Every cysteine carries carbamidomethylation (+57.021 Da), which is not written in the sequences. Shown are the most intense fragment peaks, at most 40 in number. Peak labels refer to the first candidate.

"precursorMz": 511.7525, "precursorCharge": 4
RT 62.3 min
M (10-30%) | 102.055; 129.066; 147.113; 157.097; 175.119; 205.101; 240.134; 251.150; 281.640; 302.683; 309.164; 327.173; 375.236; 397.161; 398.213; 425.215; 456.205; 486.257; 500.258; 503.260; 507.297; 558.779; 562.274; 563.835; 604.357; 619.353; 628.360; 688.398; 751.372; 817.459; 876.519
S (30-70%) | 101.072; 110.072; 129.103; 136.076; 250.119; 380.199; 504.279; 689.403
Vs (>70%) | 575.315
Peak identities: 136.076 -> imm Y, 101.072 -> imm Q, 110.072 -> imm H, 562.274 -> y4, 503.260 -> y9²⁺, 175.119 -> y1, 425.215 -> y3, 281.640 -> y4²⁺, 558.779 -> y10-NH3²⁺
Sequences that fit:
  CVHIWNTQSGSLVHSYR	fairly confident
Mods: only the fixed ones
Error: +3.1 ppm
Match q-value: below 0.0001
From protein: F-box-like/WD repeat-containing protein TBL1X (Tbl1x, Q9QXE7)
Location: 478-494

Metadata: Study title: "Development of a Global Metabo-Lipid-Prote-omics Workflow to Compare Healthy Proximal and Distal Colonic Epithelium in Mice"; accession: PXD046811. The sample analysed here came from Mus musculus. Sample conditions: genotype: wild type; health: healthy. The digest was prepared with trypsin. Which instrument and fragmentation? Q Exactive HF-X and HCD.